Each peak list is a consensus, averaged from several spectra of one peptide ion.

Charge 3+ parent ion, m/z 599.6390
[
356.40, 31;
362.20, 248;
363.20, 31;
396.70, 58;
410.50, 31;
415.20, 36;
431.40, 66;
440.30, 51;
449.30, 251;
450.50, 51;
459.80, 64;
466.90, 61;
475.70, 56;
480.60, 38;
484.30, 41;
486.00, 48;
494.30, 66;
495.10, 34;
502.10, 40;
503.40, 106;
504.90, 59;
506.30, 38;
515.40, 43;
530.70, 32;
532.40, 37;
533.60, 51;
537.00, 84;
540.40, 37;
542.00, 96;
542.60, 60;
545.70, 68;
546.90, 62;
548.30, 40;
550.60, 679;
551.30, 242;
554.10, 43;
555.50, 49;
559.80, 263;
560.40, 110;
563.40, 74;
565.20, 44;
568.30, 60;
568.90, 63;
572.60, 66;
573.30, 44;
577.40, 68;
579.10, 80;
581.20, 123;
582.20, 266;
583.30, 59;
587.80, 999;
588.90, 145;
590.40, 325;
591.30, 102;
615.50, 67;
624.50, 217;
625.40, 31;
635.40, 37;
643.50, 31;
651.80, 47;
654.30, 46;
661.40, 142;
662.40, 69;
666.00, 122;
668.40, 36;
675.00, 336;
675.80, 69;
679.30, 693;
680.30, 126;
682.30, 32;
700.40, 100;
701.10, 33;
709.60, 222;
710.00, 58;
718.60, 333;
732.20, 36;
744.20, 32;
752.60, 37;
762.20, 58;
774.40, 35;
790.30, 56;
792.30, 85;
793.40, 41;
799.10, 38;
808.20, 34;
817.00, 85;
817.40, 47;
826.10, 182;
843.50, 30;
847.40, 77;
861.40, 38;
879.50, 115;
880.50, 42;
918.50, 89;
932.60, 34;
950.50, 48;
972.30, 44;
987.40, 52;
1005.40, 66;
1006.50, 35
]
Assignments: y3 +SQK at 362.20, y4 +S at 449.30, y6 +ET at 679.30, y8 +SI at 879.50, y9 +A at 950.50, b4 at 484.30, b6 +DT at 700.40, b7 +F at 847.40, b8 +A at 918.50, b9++ +S at 503.40, b10++ +I at 559.80, b11++ +E at 624.50, b12++ +T at 675.00, b13++ +S at 718.60, y6-H2O at 661.40, b12-H2O++ at 666.00, b13-H2O++ at 709.60, b15-H2O++ at 817.00, b15++ or y15-H2O++ at 826.10, y3 M+1 at 363.20, y6-H2O M+1 at 662.40, y6 M+1 at 680.30, y8 M+1 at 880.50
Candidate: KQVQDTFASIETSSQK [99%]
Bond coverage: 9 of 15 | Protein match: V-type proton ATPase subunit G (vma10, O74174) | Order not fixed by the main ion series: K1-Q4, D5-T6, S14-K16

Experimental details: Derived from Schizosaccharomyces pombe. Method used for fragmentation: CID. Fragment m/z values are accurate only to about 0.5.